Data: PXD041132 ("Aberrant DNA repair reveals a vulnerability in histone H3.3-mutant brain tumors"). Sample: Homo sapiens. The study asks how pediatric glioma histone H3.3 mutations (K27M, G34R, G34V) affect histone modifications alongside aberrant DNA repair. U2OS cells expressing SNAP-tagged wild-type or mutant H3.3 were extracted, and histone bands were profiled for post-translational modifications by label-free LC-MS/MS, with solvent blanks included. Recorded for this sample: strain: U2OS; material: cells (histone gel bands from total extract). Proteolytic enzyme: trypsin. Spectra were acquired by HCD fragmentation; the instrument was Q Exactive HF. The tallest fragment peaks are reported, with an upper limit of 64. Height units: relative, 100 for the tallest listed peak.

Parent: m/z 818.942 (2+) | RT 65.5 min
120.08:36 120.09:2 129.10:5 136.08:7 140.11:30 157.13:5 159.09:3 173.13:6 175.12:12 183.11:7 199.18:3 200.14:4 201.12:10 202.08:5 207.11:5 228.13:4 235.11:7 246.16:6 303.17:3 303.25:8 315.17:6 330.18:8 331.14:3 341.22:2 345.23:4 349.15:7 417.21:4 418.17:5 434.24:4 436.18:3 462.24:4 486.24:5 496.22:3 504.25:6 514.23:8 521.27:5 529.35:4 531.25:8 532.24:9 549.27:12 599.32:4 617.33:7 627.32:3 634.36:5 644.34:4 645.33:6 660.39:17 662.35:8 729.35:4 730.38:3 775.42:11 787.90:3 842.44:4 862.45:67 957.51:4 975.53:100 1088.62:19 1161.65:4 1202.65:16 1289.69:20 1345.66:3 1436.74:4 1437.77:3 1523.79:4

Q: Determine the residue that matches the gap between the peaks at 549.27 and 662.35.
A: The distance between the peaks is 113.08, which fits the residue mass of leucine or isoleucine (L/I), 113.08.

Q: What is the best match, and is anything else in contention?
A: ISFSNIISDMK[+56.0262]VAR (high, 90%)

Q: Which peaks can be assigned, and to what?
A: y8 = 975.53 | y7 = 862.45 | imm F = 120.08 | y11 = 1289.69 | y9 = 1088.62 | y5 = 660.39 | y10 = 1202.65 | b5 = 549.27 | y1 = 175.12 | y6 = 775.42 | b2 = 201.12 | b5-17 = 532.24 | b6 = 662.35 | b3-18 = 330.18 | b5-18 = 531.25 | FSN internal = 349.15 | SF internal = 235.11 | b2-18 = 183.11 | y2 = 246.16 | a2 = 173.13 | b6-17 = 645.33 | SNI internal = 315.17 | SN internal = 202.08 | SF-28 internal = 207.11 | a5 = 521.27 | a6 = 634.36 | y3 = 345.23 | y13 = 1523.79 | b6-18 = 644.34 | FSNI internal = 462.24 | b4-18 = 417.21 | y4 = 529.35 | NI internal = 228.13 | NI-28 internal = 200.14 | y8-18 = 957.51 | FSN-18 internal = 331.14 | SFSN internal = 436.18 | NII internal = 341.22